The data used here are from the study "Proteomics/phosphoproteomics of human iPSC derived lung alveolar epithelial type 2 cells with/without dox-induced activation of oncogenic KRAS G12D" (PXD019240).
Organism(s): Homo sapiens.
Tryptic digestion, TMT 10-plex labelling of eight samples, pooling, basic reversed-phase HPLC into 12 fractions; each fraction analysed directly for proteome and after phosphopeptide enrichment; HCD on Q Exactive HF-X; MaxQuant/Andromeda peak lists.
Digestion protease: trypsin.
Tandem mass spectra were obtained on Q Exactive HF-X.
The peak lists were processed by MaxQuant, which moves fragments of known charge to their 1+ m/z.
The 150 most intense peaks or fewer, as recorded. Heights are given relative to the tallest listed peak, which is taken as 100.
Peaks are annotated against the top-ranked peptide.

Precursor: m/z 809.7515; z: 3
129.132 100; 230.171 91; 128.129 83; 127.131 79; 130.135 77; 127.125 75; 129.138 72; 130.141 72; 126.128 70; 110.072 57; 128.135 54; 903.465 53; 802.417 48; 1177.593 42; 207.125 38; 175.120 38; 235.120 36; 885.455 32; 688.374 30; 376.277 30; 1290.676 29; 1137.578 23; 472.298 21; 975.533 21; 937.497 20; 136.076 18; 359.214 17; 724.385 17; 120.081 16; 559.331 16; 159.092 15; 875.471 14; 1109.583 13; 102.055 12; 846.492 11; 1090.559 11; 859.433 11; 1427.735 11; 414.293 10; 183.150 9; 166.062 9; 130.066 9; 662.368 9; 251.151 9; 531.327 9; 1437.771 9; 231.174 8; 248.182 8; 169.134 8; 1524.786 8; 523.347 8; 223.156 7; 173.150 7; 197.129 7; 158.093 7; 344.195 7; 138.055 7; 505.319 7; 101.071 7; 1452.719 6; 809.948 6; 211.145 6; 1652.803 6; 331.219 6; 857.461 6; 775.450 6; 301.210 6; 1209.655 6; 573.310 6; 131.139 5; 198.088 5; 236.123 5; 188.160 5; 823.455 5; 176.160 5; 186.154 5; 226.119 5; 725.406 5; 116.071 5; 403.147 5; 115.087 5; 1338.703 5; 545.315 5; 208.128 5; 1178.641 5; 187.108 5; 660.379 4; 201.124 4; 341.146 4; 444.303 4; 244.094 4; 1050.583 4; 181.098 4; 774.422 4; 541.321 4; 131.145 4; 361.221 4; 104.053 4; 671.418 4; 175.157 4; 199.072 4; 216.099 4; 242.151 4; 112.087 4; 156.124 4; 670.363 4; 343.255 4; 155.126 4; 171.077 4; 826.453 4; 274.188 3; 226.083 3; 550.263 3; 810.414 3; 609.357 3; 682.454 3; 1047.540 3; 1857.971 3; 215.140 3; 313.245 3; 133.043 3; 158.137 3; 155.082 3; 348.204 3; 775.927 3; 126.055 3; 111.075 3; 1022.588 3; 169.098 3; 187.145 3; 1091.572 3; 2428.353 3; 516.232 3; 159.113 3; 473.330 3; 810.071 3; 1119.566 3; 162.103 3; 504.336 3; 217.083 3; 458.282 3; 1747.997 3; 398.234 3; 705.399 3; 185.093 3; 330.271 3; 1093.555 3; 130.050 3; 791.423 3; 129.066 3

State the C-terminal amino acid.
Arginine, R.

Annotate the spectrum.
175.120 y1; 274.188 y2; 361.221 y3; 531.327 y5; 662.368 y6; 775.450 y7; 846.492 y8; 975.533 y9; 1090.559 y10; 1177.593 y11; 1290.676 y12; 1427.735 y13; 1524.786 y14; 359.214 b1; 472.298 b2; 559.331 b3; 688.374 b4; 802.417 b5; 903.465 b6; 1137.578 b8; 1452.719 b11; 1652.803 b13; 158.093 y1-17; 344.195 y3-17; 541.321 b3-18; 670.363 b4-18; 885.455 b6-18; 1119.566 b8-18; 331.219 a1; 444.303 a2; 660.379 a4; 774.422 a5; 875.471 a6; 1109.583 a8; 159.113 int. SV-28; 169.098 int. SV-18; 187.108 int. SV; 198.088 int. NT-18; 199.072 int. SE-18; 201.124 int. LS; 207.125 int. PH-28; 216.099 int. NT; 217.083 int. SE; 223.156 int. HL-28; 226.083 int. EN-18; 235.120 int. PH; 244.094 int. EN; 251.151 int. HL; 348.204 int. PHL; 403.147 int. SDEA; 550.263 int. PHLSD; 102.055 imm E; 104.053 imm M; 110.072 imm H; 112.087 imm R-17; 230.171 cleaved tag; 126.128 reporter ion; 127.125 reporter ion; 127.131 reporter ion; 128.129 reporter ion; 128.135 reporter ion; 129.132 reporter ion; 129.138 reporter ion; 130.135 reporter ion; 130.141 reporter ion; 131.139 reporter ion; 131.145 reporter ion; 111.075 imm H 13C; 208.128 int. PH-28 13C; 231.174 cleaved tag 13C; 236.123 int. PH 13C; 1091.572 y10 13C

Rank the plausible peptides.
1. (+229.16)-ELSENTPHLSDEALMGLSVR: 99%